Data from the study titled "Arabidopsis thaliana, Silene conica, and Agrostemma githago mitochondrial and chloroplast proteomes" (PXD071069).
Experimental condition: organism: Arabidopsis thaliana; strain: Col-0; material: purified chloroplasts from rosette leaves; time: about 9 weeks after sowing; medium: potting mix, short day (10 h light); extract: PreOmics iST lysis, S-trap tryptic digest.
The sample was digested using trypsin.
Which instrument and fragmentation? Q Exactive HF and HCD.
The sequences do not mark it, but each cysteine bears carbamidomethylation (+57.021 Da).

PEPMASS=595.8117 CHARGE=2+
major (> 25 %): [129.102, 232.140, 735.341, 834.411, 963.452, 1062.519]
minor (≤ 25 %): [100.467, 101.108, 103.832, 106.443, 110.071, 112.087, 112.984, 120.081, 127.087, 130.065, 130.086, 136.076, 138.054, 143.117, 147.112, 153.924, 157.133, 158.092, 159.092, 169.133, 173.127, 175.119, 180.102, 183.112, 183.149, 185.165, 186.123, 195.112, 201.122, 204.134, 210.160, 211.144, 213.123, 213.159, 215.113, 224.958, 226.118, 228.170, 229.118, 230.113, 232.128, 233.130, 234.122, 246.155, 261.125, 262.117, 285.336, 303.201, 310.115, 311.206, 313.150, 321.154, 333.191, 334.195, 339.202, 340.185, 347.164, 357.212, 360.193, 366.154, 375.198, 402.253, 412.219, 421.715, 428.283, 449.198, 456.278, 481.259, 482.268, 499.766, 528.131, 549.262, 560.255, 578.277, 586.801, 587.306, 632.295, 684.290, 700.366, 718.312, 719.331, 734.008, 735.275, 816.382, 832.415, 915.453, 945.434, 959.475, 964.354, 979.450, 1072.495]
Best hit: KVEVWTTDGR
Assignment confidence: 99%
Runners-up: none
Modified residues: none; Mass error: -0.2 ppm; Intensity explained: 43%; Neutral mass: 1189.609 Da; Stretches of unproven order: none
Fragment assignments: 101.108 -> a1 | 112.087 -> imm. R-NH3 | 158.092 -> y1-NH3 | 159.092 -> imm. W | 175.119 -> y1 | 201.122 -> internal VE-CO | 210.160 -> b2-H2O | 211.144 -> b2-NH3 | 215.113 -> y2-NH3 | 228.170 -> b2 | 229.118 -> internal VE | 232.140 -> y2 | 339.202 -> b3-H2O | 340.185 -> b3-NH3 | 347.164 -> y3 | 357.212 -> b3 | 428.283 -> a4 | 456.278 -> b4 | 549.262 -> y5 | 586.801 -> prec-H2O(2+) | 587.306 -> prec-H2O(2+) iso1 | 718.312 -> y6-NH3 | 735.341 -> y6 | 834.411 -> y7 | 945.434 -> y8-H2O | 959.475 -> b8 | 963.452 -> y8 | 1062.519 -> y9